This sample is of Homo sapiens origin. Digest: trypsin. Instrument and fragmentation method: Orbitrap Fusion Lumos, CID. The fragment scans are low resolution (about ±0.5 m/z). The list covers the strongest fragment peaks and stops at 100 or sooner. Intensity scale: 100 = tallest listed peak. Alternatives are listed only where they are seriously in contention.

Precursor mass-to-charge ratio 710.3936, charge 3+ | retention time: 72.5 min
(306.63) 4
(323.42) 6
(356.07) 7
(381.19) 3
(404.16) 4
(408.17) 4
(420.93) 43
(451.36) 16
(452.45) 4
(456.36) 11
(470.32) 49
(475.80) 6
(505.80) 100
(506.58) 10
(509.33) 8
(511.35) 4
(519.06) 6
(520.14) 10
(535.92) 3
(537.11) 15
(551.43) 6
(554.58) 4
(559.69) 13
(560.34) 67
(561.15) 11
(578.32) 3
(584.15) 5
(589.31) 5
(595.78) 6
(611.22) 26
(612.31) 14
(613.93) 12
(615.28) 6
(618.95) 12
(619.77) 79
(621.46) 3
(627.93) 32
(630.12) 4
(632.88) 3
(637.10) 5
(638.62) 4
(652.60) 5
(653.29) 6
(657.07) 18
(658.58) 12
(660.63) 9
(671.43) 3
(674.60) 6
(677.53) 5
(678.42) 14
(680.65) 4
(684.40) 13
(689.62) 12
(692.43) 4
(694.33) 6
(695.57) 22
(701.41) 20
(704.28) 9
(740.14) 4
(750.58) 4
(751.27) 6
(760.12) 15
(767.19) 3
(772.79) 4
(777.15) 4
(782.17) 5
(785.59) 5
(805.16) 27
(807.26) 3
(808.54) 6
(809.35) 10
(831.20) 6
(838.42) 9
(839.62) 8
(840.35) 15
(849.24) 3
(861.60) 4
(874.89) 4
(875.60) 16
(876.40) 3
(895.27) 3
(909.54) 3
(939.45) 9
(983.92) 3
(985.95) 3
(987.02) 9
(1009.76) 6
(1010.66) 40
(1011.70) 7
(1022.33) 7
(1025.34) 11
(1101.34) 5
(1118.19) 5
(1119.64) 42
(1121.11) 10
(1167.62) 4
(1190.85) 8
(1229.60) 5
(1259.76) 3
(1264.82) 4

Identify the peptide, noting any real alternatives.
1) (+304.21)-VAHVEVAPFYTC(+57.02)K(+304.21) [0.99]

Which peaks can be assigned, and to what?
420.93: b_5++ | 451.36: y_1 | 452.45: y_1 isotope | 470.32: b_6++ | 505.80: b_7++ | 560.34: y_6++ | 611.22: y_2 | 618.95: b_9-H2O++ | 627.93: b_9++ | 760.12: b_11++ | 840.35: b_12++ or b_5 | 875.60: y_4 | 876.40: y_4 isotope | 939.45: b_6 | 1010.66: b_7 | 1011.70: b_7 isotope | 1119.64: y_6

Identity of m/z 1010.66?
What appears at m/z 1010.66 is b_7, namely the first 7 residues (VAHVEVA), charge 1+.

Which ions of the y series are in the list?
y1, y2, y4 and y6.

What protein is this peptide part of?
Solute carrier family 53 member 1 (XPR1, Q9UBH6), residues 177 to 189.